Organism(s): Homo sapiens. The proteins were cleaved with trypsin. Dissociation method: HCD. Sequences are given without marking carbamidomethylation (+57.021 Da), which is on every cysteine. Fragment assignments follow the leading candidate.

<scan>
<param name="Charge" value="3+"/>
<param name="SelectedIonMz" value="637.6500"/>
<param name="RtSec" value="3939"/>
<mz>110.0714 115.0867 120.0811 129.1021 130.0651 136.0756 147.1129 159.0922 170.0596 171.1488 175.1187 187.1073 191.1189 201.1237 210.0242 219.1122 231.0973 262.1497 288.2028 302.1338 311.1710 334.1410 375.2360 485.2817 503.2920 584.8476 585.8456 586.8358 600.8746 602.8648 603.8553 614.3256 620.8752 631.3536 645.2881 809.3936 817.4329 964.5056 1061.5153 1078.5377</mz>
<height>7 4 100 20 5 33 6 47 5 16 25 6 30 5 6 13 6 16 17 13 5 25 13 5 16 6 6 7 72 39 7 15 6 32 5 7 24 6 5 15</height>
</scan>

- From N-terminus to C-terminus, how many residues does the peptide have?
  16 amino acid residues.

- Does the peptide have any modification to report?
  No, nothing to report.

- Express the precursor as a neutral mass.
  The expression (m/z − 1.00728) × 3 evaluates to 1909.928 Da.

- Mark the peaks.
  120.0811 (imm. F), 159.0922 (imm. W), 631.3536 (y5), 191.1189 (a2), 175.1187 (y1), 334.1410 (b3), 817.4329 (y6), 503.2920 (y4), 262.1497 (y2), 1078.5377 (y8), 614.3256 (y5-17), 219.1122 (b2), 302.1338 (int. TEA), 375.2360 (y3), 231.0973 (int. TE), 964.5056 (y7), 201.1237 (int. VT), 645.2881 (b6-18), 1061.5153 (y8-17), 485.2817 (y4-18)

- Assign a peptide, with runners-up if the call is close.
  {"AFDVTEAVNFWQQLSR": "secure"}

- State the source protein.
  Left-right determination factor 1 (LEFTY1, O75610), residues 177 to 192; the same sequence is also encoded elsewhere (other genes: 1).